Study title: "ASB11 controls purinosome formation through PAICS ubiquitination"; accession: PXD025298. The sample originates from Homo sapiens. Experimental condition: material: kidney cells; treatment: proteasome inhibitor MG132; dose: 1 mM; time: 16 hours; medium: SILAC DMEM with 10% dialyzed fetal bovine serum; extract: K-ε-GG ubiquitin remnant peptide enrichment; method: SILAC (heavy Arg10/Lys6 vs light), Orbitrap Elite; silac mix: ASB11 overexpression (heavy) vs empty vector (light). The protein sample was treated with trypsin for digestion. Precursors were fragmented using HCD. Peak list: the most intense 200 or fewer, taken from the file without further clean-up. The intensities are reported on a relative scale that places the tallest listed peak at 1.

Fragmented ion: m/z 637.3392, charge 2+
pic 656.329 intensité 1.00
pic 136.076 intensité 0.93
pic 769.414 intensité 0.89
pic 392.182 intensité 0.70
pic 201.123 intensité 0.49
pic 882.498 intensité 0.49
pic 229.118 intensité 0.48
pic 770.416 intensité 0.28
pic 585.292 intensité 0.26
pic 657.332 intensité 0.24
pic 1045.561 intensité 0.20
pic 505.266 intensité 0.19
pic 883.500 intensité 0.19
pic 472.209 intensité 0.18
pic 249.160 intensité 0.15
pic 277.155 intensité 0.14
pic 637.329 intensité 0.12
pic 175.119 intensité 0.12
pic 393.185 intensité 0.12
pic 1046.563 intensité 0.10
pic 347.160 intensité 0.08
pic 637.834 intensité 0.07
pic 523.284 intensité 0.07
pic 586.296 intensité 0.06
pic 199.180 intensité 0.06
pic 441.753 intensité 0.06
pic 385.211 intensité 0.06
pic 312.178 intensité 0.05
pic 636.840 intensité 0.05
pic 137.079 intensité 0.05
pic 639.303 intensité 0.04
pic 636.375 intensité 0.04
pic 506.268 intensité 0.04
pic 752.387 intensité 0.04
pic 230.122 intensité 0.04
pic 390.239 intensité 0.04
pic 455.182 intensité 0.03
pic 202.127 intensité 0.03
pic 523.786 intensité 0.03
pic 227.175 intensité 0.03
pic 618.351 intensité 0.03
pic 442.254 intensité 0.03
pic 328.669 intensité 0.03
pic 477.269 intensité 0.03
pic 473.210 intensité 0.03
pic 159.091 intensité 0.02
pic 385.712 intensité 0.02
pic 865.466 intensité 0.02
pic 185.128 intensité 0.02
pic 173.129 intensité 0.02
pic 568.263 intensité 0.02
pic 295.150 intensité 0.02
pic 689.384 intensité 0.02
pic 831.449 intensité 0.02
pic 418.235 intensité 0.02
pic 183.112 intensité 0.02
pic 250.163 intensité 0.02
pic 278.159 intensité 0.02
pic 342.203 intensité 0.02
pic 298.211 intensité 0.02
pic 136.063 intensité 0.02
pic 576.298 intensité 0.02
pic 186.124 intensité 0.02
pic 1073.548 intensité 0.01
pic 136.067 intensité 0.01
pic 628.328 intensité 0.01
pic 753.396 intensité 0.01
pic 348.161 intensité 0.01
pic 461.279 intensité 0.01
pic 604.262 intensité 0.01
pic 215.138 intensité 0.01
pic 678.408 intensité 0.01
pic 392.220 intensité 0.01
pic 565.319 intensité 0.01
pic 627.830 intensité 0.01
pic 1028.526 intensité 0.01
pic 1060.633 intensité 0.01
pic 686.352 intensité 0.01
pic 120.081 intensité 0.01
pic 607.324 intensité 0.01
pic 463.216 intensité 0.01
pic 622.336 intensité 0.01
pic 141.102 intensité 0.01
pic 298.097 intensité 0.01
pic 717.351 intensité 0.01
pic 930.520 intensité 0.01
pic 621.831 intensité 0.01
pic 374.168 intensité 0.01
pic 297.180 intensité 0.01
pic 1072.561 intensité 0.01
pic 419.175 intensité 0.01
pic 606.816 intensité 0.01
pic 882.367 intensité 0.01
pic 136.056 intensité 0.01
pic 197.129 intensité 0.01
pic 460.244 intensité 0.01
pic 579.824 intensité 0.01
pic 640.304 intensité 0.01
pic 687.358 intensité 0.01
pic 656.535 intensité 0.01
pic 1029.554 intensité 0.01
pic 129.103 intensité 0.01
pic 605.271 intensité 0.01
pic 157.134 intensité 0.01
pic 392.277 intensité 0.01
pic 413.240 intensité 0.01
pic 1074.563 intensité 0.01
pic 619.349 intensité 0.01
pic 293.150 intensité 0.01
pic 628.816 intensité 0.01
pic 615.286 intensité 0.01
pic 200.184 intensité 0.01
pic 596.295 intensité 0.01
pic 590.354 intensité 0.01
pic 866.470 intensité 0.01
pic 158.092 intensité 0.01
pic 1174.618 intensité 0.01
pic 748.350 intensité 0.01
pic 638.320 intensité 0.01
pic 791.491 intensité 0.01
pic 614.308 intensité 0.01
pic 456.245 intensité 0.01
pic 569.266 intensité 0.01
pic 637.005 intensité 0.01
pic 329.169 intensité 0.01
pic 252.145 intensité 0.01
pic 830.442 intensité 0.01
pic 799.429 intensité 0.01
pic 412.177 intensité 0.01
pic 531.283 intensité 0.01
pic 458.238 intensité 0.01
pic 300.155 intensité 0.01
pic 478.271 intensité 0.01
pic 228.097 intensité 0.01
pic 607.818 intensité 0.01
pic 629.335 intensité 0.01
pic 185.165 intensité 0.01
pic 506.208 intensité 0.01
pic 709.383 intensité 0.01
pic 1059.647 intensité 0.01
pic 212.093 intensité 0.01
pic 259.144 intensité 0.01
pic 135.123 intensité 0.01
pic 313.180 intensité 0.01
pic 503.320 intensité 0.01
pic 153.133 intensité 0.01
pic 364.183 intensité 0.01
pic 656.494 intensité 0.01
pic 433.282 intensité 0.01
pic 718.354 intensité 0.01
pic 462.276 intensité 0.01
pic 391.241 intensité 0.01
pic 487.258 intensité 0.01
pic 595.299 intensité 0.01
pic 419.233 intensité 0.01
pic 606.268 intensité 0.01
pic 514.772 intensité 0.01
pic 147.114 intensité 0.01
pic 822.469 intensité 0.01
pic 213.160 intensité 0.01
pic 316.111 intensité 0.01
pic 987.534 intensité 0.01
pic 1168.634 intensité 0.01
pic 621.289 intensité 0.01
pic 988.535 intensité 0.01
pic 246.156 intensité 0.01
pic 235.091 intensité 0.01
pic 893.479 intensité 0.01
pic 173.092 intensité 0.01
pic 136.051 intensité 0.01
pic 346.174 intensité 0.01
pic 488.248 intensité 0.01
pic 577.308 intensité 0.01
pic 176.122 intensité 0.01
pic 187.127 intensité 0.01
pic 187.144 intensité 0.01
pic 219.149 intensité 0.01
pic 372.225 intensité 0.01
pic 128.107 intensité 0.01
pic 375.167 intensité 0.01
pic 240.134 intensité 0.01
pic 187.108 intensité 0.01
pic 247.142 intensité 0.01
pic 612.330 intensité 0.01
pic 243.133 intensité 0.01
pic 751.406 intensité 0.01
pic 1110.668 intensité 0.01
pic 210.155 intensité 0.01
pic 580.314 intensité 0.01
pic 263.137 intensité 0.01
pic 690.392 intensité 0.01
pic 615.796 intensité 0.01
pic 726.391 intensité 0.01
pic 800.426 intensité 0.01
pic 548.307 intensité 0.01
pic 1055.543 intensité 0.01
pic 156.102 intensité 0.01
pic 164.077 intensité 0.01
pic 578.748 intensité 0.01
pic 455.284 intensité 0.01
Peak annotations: 656.329 [y(5)] | 136.076 [Imm-Y] | 769.414 [y(6)] | 392.182 [b(3)] | 201.123 [a(2)] | 882.498 [y(7)] | 229.118 [b(2)] | 770.416 [y(6) isotope] | 585.292 [y(4)] | 657.332 [y(5) isotope] | 1045.561 [y(8)] | 505.266 [b(4)] | 883.500 [y(7) isotope] | 472.209 [y(3)] | 249.160 [internal-LY-CO] | 277.155 [internal-LY] | 175.119 [y(1)] | 393.185 [b(3) isotope] | 1046.563 [y(8) isotope] | 523.284 [y(8)++] | 586.296 [y(4) isotope] | 199.180 [internal-LI-CO] | 441.753 [y(7)++] | 385.211 [y(6)++] | 312.178 [y(2)] | 137.079 [Imm-Y isotope] | 639.303 [y(5)-NH3] | 506.268 [b(4) isotope] | 752.387 [y(6)-NH3] | 230.122 [b(2) isotope] | 390.239 [internal-LYL] | 455.182 [y(3)-NH3] | 202.127 [a(2) isotope] | 523.786 [y(8)++ isotope] | 227.175 [internal-LI] | 618.351 [b(5)] | 442.254 [y(7)++ isotope] | 328.669 [y(5)++] | 477.269 [a(4)] | 473.210 [y(3) isotope] | 385.712 [y(6)++ isotope] | 865.466 [y(7)-NH3] | 185.128 [internal-IA] | 568.263 [y(4)-NH3] | 295.150 [y(2)-NH3] | 689.384 [b(6)] | 250.163 [internal-LY-CO isotope] | 278.159 [internal-LY isotope] | 298.211 [internal-LIA] | 628.328 [prec-H2O++] | 753.396 [y(6)-NH3 isotope] | 461.279 [internal-YLIA] | 1028.526 [y(8)-NH3] | 298.097 [internal-C(cam)H] | 374.168 [b(3)-H2O] | 579.824 [y(9)++] | 640.304 [y(5)-NH3 isotope] | 157.134 [internal-IA-CO] | 619.349 [b(5) isotope] | 200.184 [internal-LI-CO isotope] | 590.354 [a(5)] | 866.470 [y(7)-NH3 isotope] | 158.092 [y(1)-NH3] | 569.266 [y(4)-NH3 isotope] | 329.169 [y(5)++ isotope] | 458.238 [internal-IAIC(cam)] | 478.271 [a(4) isotope] | 313.180 [y(2) isotope] | 503.320 [internal-LYLI] | 364.183 [a(3)] | 462.276 [internal-YLIA isotope] | 391.241 [internal-LYL isotope] | 487.258 [b(4)-H2O] | 514.772 [y(8)-NH3++] | 176.122 [y(1) isotope] | 375.167 [b(3)-H2O isotope] | 690.392 [b(6) isotope]
Putative peptide: DLYLIAIC(cam)HR (0.99)
Modifications: carbamidomethylation on C8 | Mass error: -0.8 ppm | Share of listed intensity explained: 87% | Backbone bonds with an ion: 9 of 9 | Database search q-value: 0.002 | Taxon: Homo sapiens | Measured neutral mass: 1272.664 Da | Order taken from the database: none